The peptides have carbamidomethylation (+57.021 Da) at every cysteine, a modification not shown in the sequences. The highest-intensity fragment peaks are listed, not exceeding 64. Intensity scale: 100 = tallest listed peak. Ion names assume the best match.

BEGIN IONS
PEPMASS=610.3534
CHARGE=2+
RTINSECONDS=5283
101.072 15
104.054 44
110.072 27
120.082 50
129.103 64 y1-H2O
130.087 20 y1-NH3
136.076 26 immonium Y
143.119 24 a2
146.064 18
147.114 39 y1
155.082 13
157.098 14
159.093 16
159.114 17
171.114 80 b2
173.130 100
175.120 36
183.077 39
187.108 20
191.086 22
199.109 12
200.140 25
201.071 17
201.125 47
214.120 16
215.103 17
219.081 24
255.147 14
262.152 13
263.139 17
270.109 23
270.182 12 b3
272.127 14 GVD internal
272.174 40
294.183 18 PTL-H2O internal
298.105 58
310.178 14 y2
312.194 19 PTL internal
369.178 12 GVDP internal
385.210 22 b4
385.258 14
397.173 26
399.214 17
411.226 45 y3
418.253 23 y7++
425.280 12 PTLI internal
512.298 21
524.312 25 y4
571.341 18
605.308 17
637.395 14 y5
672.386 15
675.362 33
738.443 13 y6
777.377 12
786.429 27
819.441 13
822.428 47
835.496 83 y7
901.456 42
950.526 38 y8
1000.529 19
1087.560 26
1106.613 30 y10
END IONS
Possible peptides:
1. IGVDPTLITYK | 99%
PTMs: none
Calculated mass: 1218.6860 Da
Error: +5.1 ppm
Bond coverage: 10 of 10
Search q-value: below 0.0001
Protein: Xaa-Pro aminopeptidase (CAALFM_C200360CA, A0A1D8PG26)

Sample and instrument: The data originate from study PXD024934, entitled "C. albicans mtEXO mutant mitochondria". The sample is from Candida albicans. The study examines how loss of the main mitochondrial RNA-degrading complex (mtEXO) changes the mitochondrial proteome of Candida albicans. Proteins from mitochondria isolated from mutant and control strains were compared by LC-MS/MS. The protease used was trypsin. Data were collected with HCD fragmentation on LTQ Orbitrap Elite.